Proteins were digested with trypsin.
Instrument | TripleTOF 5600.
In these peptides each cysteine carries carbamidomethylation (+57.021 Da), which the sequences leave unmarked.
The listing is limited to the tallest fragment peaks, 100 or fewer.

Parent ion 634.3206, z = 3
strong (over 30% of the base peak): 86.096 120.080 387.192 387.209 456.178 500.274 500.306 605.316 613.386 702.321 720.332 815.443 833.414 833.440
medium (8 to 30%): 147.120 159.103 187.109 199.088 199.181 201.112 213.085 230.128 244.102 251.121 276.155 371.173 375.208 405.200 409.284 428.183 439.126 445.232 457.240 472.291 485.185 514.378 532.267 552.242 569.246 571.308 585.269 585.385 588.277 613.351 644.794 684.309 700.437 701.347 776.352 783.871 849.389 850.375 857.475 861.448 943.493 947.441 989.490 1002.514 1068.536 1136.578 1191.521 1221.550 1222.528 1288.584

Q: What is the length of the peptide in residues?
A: Number of residues: 16.

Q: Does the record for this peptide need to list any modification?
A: No, none.

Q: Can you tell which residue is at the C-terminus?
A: Lysine (K).

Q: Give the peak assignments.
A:
- imm(L/I), 86.096
- a(2), 199.181
- internal PD, 213.085
- y(2), 276.155
- y(3)-H2O, 387.192
- b(3), 387.209
- y(3), 405.200
- y(4)-H2O, 500.274
- y(5)-NH3, 588.277
- y(5), 605.316
- b(5), 613.386
- y(11)++, 644.794
- y(12)++, 701.347
- y(6)-H2O, 702.321
- y(6), 720.332
- y(7), 833.414
- b(9), 1068.536
- y(10), 1191.521
- y(11), 1288.584

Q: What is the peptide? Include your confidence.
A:
1. LLCLLPDNELDSLEEK, 0.99

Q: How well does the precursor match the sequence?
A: Taking 634.3239 as the calculated m/z, the error equals -5.2 ppm.

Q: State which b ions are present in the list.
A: b3, b5 and b9.